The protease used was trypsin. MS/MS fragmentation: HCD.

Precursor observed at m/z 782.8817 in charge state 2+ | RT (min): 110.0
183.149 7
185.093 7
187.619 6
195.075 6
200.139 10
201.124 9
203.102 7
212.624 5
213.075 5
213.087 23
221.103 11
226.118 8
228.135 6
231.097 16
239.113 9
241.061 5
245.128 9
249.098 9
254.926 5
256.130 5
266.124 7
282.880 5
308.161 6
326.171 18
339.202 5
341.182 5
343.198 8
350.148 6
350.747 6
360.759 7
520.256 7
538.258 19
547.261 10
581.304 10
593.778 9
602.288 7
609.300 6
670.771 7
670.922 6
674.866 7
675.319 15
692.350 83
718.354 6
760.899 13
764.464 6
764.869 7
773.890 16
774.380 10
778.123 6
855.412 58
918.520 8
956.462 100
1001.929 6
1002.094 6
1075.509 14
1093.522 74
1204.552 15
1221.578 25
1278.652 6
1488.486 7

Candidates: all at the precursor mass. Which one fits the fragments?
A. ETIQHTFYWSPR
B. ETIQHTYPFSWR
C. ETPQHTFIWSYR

B fits best. Matched b and y ions by option: 8 for A, 10 for B and 2 for C.

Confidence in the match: 0.99
Peak assignments: a2 (203.10), b2-H2O (213.09), int HT-H2O (221.10), b2 (231.10), int HT (239.11), int PF (245.13), int QH (266.12), b3-H2O (326.17), int TIQ (343.20), y8-H2O++ (538.26), y8++ (547.26), a5 (581.30), b10-H2O++ (593.78), y9-H2O++ (602.29), b5 (609.30), y5-NH3 (675.32), y5 (692.35), y11++ (718.35), y6 (855.41), y7 (956.46), y8-H2O (1075.51), y8 (1093.52), b10 (1204.55), y9 (1221.58)